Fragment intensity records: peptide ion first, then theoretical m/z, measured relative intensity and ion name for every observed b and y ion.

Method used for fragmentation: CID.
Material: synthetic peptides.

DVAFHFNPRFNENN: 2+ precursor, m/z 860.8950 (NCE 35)
890.411(100) y7
1004.454(83) y8
1151.523(79) y9
644.794(54) y10++
831.378(42) b7
803.381(39) y13++
717.336(37) b6
718.329(29) y11++
1288.582(26) y10
570.267(21) b5
753.847(21) y12++
542.770(10) b9++
793.359(6) y6
1231.601(5) b10
286.140(3) b3
433.208(3) b4
637.258(3) y5
794.868(3) b13++
1435.650(3) y11
616.304(2) b10++
673.325(2) b11++
928.431(2) b8